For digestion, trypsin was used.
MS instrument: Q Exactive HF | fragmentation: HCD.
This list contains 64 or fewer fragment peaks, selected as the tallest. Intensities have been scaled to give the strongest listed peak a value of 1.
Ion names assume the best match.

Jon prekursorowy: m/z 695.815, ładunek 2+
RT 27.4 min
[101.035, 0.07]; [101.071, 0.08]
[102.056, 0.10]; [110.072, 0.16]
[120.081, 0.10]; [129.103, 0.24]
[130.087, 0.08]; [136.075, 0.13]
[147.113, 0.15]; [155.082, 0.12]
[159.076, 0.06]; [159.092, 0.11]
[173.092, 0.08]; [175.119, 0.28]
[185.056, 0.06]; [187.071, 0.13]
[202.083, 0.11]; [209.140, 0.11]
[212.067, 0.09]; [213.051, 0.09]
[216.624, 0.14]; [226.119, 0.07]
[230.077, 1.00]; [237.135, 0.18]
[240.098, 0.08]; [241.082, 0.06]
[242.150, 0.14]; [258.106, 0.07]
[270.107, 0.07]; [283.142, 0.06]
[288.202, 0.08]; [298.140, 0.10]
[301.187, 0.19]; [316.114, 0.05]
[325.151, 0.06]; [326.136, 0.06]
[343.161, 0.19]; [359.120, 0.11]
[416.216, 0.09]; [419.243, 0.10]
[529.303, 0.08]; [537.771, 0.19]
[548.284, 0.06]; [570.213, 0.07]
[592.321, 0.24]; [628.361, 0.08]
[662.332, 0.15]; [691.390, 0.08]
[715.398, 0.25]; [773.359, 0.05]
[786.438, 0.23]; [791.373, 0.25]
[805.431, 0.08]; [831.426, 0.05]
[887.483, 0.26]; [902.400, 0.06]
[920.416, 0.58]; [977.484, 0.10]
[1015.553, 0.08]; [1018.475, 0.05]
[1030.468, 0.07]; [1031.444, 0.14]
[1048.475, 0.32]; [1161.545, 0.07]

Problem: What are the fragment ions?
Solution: imm Q = 101.07, imm E = 102.06, y1+ = 175.12, a2+ = 202.08, b2-H2O+ = 212.07, b2-NH3+ = 213.05, b2+ = 230.08, internal-LQ = 242.15, y2+ = 288.20, b3-H2O+ = 325.15, b3-NH3+ = 326.14, b3+ = 343.16, y3+ = 419.24, y4+ = 548.28, y5+ = 662.33, y6-H2O+ = 773.36, y6+ = 791.37, y7-H2O+ = 902.40, y7+ = 920.42, y8-H2O+ = 1030.47, y8-NH3+ = 1031.44, y8+ = 1048.48

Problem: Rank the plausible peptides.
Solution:
* DNLQEENEMLR (very high, 99%)

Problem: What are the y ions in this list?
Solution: y1, y2, y3, y4, y5, y6, y7 and y8.

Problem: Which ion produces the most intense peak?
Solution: m/z 230.077 represents b2+, namely the first 2 residues (DN), charge 1+.

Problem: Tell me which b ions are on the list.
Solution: b2 and b3.

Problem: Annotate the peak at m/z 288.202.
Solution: That peak, m/z 288.202, is y2+: the last 2 residues (LR), charge 1+.